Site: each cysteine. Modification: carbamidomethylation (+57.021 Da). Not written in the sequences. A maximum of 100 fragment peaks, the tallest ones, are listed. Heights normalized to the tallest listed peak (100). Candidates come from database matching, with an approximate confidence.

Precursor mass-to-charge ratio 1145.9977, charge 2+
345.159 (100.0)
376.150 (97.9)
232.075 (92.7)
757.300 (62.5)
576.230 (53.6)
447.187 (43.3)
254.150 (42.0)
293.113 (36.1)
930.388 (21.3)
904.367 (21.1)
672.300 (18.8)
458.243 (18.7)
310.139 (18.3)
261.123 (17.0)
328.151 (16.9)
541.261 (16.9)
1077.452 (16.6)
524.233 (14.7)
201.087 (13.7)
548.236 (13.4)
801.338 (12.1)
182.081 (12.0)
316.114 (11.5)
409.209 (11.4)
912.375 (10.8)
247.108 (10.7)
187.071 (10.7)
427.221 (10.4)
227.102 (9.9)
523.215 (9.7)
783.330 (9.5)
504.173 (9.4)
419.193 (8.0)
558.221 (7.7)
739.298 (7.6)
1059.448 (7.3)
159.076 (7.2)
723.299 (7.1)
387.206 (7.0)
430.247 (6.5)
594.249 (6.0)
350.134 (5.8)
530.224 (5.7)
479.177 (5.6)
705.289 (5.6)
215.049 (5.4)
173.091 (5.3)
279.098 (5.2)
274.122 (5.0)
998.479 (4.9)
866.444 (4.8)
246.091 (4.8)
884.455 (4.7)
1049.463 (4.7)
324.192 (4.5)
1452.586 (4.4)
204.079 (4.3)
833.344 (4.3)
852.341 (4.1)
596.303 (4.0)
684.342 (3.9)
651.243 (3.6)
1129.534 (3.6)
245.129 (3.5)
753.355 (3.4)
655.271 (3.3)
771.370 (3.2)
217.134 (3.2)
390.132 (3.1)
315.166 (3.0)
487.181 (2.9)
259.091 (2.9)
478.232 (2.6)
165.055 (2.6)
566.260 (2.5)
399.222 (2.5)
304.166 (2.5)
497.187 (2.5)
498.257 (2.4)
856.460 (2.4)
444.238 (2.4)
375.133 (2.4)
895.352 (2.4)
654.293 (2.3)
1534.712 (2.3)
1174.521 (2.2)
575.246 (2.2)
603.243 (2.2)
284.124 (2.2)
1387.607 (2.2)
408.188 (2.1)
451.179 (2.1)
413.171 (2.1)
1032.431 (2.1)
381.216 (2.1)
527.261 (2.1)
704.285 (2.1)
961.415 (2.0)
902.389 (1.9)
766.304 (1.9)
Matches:
* ACLLPETVNMEEFPYDAEY (99%)
Modified residues: only the fixed ones
Molecular formula: C102H147N21O35S2
Calculated monoisotopic mass: 2289.9810 Da
Precursor mass error: -0.1 ppm
Matched intensity: 64%
Backbone bonds with an ion: 10 of 18
Neutral mass: 2289.981 Da
Residues the ladder does not order: A1-C2, P5-E6, T7-V8, N9-M10, P14-Y15, D16-E18
Assignments: 182.081 y1, 204.079 a2, 232.075 b2, 293.113 y2-H2O, 310.139 int. PET-H2O, 315.166 int. TVN, 316.114 int. DAE, 328.151 int. PET, 345.159 b3, 350.134 int. YDA, 375.133 int. NME, 376.150 int. PYD, 387.206 int. CLL, 390.132 int. MEE, 408.188 int. FPY, 427.221 int. PETV, 430.247 a4, 447.187 int. PYDA, 458.243 b4, 479.177 y4-H2O, 497.187 y4, 504.173 int. NMEE, 523.215 int. FPYD, 541.261 int. PETVN, 576.230 int. PYDAE, 672.300 int. PETVNM, 684.342 b6, 739.298 y6-H2O, 757.300 y6, 856.460 a8, 866.444 b8-H2O, 884.455 b8, 904.367 y7, 1129.534 b10, 1387.607 b12, 1534.712 b13

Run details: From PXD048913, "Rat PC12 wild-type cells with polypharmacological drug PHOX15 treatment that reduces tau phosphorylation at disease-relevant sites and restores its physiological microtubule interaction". Material from Rattus norvegicus was analysed. Enzymatic digestion was performed using trypsin. Mass spectrometer used: Q Exactive.